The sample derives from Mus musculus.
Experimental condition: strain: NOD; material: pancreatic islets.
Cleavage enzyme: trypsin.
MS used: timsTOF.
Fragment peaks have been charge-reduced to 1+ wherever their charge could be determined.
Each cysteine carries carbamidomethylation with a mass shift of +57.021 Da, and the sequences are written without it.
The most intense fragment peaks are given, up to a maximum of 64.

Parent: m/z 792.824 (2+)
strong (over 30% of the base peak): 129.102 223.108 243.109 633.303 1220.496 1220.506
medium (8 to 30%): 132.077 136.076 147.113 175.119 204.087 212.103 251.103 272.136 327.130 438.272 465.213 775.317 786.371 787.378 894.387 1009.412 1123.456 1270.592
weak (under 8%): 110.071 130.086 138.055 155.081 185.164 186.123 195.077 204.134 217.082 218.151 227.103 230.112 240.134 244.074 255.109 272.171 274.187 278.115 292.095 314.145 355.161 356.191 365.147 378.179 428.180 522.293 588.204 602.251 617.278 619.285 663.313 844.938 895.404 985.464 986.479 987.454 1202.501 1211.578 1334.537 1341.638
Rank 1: SYNPNDTCPASCAK (prob. 0.99)
Modified residues: only the fixed ones | Calculated monoisotopic mass: 1583.6344 Da | Share of listed intensity explained: 66% | Bonds covered: 10 of 13 | Measured neutral mass: 1583.633 Da | Residues the ladder does not order: S1-Y2, T7-C8, P9-A10
Fragment assignments: 223.108 (a2), 633.303 (y6), 1220.506 (y11), 129.102 (y1-18), 775.317 (y7-18), 251.103 (b2), 894.387 (y8), 1009.412 (y9), 147.113 (y1), 327.130 (internal-PND), 1123.456 (y10), 136.076 (immonium Y), 465.213 (y4), 212.103 (internal-NP), 130.086 (y1-17), 1334.537 (y12), 378.179 (y3), 218.151 (y2), 602.251 (y11-17^2+), 278.115 (internal-YN), 217.082 (internal-DT), 365.147 (b3), 1202.501 (y11-18), 428.180 (internal-PNDT)